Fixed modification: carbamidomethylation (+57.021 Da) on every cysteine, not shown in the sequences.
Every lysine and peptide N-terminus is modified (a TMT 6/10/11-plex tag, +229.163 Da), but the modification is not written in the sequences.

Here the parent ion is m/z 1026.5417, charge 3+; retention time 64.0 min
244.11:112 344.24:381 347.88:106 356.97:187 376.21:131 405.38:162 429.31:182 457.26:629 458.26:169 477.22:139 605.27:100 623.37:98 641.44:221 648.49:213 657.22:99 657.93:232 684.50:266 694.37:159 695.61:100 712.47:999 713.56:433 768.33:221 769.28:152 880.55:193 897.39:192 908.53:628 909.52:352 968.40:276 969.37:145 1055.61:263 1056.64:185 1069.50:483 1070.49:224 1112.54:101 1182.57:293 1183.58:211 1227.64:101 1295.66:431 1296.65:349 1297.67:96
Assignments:
376.21  y3
477.22  y4
605.27  y5
768.33  y6
897.39  y7
968.40  y8
1069.50  y9
1182.57  y10
1295.66  y11
648.49  y11++
344.24  b1
457.26  b2
641.44  b4
712.47  b5
405.38  b6++
908.53  b7
1055.61  b8
1112.54  b9
623.37  b4-H2O
694.37  b5-H2O
429.31  a2
880.55  a7
458.26  b2 isotope
713.56  b5 isotope
909.52  b7 isotope
969.37  y8 isotope
1056.64  b8 isotope
1070.49  y9 isotope
1296.65  y11 isotope
First choice: NLPSAPVFGNSIENILLTAEYQTSNR
Reliability: secure
Mods: only the fixed ones | Formula: C133[13C]4H218N35[15N]O44 | Monoisotopic mass: 3076.6032 Da | Precursor error: +0.0 ppm | Matched intensity: 83% | Protein: Sucrase-isomaltase, intestinal (Mgam, A0A571BF69) | Protein positions: 131-156 | Organism: Mus musculus

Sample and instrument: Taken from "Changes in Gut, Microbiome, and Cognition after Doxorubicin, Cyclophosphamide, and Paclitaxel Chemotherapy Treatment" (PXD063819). Species sampled: Mus musculus. enzyme=trypsin. Spectrometer: Orbitrap Eclipse. Fragment m/z values are accurate only to about 0.5.